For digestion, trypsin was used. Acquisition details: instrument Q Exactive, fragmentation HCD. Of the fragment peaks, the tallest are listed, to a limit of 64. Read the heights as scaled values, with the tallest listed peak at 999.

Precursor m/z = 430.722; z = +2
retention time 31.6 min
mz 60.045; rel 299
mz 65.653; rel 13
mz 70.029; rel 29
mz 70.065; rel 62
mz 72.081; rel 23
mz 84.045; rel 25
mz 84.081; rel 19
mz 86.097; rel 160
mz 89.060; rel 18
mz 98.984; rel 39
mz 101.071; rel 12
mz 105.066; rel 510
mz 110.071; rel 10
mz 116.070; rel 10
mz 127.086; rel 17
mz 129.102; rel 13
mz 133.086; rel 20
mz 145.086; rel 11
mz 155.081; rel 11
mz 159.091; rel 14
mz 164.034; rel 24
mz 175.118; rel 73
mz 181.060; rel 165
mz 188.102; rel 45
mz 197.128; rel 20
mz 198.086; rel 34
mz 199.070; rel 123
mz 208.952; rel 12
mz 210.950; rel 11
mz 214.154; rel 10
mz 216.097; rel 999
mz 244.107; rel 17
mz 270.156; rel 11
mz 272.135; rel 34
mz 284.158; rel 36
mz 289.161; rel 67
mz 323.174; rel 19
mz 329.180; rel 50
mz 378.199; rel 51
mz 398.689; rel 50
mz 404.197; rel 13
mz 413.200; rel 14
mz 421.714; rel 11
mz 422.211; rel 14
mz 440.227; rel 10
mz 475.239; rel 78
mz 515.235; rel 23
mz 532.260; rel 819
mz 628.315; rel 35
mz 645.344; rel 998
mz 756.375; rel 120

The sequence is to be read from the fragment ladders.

The precursor at m/z 430.722 with charge 2+ has a neutral mass of 859.429 Da.

y series from the C-terminal end, starting value H2O + H+ (19.018):
y1 175.118: +156.100 = R
y2 289.161: +114.043 = N
y3 475.239: +186.078 = W
y4 532.260: +57.021 = G
y5 645.344: +113.084 = L/I
Step from the final y ion to the whole peptide (MH+): 215.09 = a gap that fits N + T, or Q + S (order open)

Starting from a proton (1.007), the b series reads from the N-terminus:
b2 216.097: +215.090 = a gap that fits N + T, or Q + S (order open)
b3 329.180: +113.083 = L/I

Putting the steps together: {215.090}LGWNR. This is not a full sequence. L stands for leucine or isoleucine, which have the same mass.

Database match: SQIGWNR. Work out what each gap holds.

215.090: SQ, 215.091 by calculation
Peptide mass: 859.430 Da (calculated).

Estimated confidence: 99%
Fragment matches: 216.097 b2, 645.344 y5, 532.260 y4, 60.045 a1, 86.097 imm. L/I, 199.070 b2-NH3, 756.375 y6-NH3, 475.239 y3, 175.118 y1, 289.161 y2, 329.180 b3, 188.102 a2, 628.315 y5-NH3, 198.086 b2-H2O, 272.135 y2-NH3, 84.045 imm. Q-NH3, 515.235 y4-NH3, 323.174 y5^2+, 244.107 GW internal, 422.211 parent-NH3^2+, 159.091 imm. W, 101.071 imm. Q, 421.714 parent-H2O^2+